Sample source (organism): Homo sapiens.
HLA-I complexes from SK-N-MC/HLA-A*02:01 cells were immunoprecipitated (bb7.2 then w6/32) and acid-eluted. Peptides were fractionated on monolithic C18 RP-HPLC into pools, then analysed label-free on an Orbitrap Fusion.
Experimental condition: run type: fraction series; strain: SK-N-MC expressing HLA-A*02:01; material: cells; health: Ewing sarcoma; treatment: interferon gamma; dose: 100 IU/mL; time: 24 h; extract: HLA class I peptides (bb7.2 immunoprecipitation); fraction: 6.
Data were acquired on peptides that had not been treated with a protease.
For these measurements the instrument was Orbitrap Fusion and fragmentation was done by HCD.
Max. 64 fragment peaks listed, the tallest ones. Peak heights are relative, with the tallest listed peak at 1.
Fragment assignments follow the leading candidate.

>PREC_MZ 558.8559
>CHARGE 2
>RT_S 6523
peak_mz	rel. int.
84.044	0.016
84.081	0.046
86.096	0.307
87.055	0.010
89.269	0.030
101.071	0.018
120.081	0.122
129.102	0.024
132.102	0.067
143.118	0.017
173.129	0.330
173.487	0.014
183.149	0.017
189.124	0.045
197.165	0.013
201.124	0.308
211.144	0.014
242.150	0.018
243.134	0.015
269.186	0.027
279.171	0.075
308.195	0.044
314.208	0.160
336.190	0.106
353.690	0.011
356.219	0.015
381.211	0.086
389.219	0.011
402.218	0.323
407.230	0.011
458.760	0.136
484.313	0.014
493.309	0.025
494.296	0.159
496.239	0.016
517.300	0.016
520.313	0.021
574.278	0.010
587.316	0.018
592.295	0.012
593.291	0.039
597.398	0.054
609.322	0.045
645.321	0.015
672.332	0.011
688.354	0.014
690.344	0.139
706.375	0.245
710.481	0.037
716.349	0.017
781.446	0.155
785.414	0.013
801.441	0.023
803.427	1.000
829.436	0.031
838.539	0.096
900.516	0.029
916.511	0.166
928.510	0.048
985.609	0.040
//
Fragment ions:
* 84.044 = Imm-E-18
* 84.081 = Imm-K-17
* 86.096 = Imm-L/I
* 101.071 = Imm-Q
* 120.081 = Imm-F
* 132.102 = y1
* 279.171 = y2
* 389.219 = y3-18
* 407.230 = y3
* 484.313 = b4
* 493.309 = b8^2+
* 520.313 = y4
* 597.398 = b5
* 710.481 = b6
* 838.539 = b7
* 985.609 = b8
Peptide: KIIEILQFI
How sure: low
Lower-ranked matches: KILEILQFI, low
Mass alone cannot separate the I and L versions.
Observed mass: 1115.697 Da